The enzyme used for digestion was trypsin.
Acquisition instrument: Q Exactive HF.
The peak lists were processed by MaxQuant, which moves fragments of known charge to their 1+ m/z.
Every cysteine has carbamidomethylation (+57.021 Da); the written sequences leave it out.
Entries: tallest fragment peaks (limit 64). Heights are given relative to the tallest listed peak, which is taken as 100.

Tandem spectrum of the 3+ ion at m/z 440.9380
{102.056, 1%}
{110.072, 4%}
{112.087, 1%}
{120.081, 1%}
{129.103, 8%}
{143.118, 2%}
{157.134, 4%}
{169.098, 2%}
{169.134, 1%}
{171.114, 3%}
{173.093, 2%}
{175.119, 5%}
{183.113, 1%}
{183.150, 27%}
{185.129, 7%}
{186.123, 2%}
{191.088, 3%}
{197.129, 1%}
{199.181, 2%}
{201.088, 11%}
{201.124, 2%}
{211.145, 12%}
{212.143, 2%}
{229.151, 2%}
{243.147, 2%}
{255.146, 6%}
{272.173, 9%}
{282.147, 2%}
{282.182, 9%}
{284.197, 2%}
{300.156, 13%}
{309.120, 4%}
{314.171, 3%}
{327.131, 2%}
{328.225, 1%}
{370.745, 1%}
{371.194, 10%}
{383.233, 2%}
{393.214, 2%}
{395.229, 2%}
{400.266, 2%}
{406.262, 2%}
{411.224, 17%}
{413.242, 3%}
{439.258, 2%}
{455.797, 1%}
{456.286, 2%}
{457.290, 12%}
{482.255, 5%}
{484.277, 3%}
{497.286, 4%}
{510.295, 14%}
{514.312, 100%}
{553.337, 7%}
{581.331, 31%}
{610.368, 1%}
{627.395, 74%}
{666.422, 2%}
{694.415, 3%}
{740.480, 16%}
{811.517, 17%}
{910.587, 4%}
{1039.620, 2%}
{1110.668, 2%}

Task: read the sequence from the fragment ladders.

Neutral mass 1319.792 Da (precursor m/z 440.9380, 3+).

y series, C-terminal end first, starting from the mass of water plus a proton (19.018):
y1 175.119: +156.101 = R
y2 272.173: +97.054 = P
y3 400.266: +128.093 = K
y4 457.290: +57.024 = G
y5 514.312: +57.022 = G
y6 627.395: +113.083 = L/I
y7 740.480: +113.085 = L/I
y8 811.517: +71.037 = A
y9 910.587: +99.070 = V
y10 1039.620: +129.033 = E
y11 1110.668: +71.048 = A
Step from the last y ion to MH+: 210.13 = a gap (could be L/I + P, in either order)

b series, read from the N-terminus, starting from a proton (1.007):
b2 211.145: +210.138 = a gap (could be L/I + P, in either order)
b3 282.182: +71.037 = A
b4 411.224: +129.042 = E
b5 510.295: +99.071 = V
b6 581.331: +71.036 = A
b7 694.415: +113.084 = L/I

Together the steps give [210.138 Da]AEVALLGGKPR, with each open stretch written as its mass. I and L are not distinguished.

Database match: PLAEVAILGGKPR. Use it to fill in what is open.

PL accounts for the 210.138 gap (calc. 210.137).
Calculated mass 1319.793 Da; observed 1319.792 Da.

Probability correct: 99%
Peak identities: y1 +R 175.119; y2 +P 272.173; y3 +K 400.266; y4 +G 457.290; y4²⁺ 229.151; y5 +G 514.312; y6 +L 627.395; y7 +I 740.480; y7²⁺ 370.745; y8 +A 811.517; y8²⁺ 406.262; y9 +V 910.587; y9²⁺ 455.797; y10 +E 1039.620; y11 +A 1110.668; b2 +PL 211.145; b3 +A 282.182; b4 +E 411.224; b5 +V 510.295; b6 +A 581.331; b7 +I 694.415; y2-NH3 255.146; y5-NH3 497.286; y6-NH3 610.368; b4-H2O 393.214; a2 183.150; a4 383.233; a6 553.337; a7 666.422; int. VA-CO 143.118; int. LA-CO 157.134; int. VA 171.114; int. AE-CO 173.093; int. LA 185.129; int. GK 186.123; int. AE 201.088; int. GGK 243.147; int. AEV-H2O 282.147; int. VAI 284.197; int. AEV 300.156; int. LAE 314.171; int. AEVA 371.194; int. LAEV 413.242; imm. E 102.056; imm. R-NH3 112.087